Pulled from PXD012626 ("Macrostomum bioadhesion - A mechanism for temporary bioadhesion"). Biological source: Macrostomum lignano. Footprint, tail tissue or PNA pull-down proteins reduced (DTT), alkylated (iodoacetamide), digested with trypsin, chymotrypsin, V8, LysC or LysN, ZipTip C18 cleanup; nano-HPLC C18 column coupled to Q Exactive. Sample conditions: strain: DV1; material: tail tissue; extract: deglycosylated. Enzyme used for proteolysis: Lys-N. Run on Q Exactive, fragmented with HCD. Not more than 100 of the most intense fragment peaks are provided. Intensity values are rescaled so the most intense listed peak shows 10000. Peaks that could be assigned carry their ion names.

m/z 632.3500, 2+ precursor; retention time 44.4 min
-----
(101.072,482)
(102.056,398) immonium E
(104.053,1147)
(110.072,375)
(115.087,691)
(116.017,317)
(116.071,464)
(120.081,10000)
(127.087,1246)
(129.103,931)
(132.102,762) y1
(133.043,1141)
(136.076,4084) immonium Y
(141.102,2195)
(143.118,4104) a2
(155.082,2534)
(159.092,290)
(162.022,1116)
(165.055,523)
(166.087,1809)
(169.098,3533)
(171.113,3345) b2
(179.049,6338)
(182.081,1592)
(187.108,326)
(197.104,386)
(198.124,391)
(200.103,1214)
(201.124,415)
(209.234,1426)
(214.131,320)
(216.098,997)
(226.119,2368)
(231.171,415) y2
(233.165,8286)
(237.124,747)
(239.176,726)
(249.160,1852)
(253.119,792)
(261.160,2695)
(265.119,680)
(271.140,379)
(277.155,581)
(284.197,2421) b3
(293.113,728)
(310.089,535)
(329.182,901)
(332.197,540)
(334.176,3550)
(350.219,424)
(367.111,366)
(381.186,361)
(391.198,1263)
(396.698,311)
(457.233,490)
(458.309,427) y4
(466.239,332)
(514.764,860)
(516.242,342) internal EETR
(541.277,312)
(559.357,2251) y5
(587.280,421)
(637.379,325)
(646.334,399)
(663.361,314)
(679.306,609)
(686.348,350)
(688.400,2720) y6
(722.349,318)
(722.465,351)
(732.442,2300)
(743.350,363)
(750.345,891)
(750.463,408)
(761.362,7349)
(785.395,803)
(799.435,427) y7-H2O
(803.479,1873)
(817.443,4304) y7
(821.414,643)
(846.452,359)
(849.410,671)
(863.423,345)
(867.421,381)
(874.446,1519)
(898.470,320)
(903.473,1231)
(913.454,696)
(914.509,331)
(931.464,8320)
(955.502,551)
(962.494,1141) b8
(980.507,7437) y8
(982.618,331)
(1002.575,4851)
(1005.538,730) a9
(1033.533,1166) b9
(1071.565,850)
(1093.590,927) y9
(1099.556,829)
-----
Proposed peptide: GLIYEETRAVL (prob. 99%)
Theoretical neutral mass: 1262.6871 Da
Precursor error: -1.3 ppm
Intensity explained: 25%
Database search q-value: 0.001
Precursor neutral mass: 1262.685 Da